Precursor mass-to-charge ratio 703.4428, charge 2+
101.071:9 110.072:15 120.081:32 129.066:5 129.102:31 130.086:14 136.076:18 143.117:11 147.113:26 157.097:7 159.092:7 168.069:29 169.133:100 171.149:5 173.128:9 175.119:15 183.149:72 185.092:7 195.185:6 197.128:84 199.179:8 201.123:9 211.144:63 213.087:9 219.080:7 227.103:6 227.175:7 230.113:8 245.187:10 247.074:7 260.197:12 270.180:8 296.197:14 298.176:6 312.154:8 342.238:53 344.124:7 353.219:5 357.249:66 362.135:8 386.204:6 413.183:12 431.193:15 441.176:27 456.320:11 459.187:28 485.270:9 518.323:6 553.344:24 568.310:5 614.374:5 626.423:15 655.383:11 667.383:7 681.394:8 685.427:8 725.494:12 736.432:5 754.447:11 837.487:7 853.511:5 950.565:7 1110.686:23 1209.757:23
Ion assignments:
- y1, 147.113
- y2, 260.197
- y3, 357.249
- y4, 456.320
- y6, 626.423
- y7, 725.494
- y11, 1110.686
- y12, 1209.757
- b2, 197.128
- b3, 296.197
- b4, 353.219
- b6, 568.310
- b7, 681.394
- b9, 837.487
- b10, 950.565
- y1-H2O, 129.102
- y1-NH3, 130.086
- a2, 169.133
- int. LVG, 270.180
- int. GSQL, 386.204
- immonium Q, 101.071
Call: PVVGSQLVGLVPLK, probability 99%
Mods: none
Monoisotopic mass: 1404.8704 Da
Protein: Formimidoyltransferase-cyclodeaminase (FTCD, O95954)
Location: 263-276
Order not fixed by the main ion series: P1-V2, S5-Q6

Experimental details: Sample: Homo sapiens. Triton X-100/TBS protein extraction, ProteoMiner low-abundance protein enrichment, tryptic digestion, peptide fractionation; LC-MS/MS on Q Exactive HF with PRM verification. Conditions of this sample: material: liver tissue; method: LC-MS/MS, Q Exactive HF. Fragmentation method: HCD.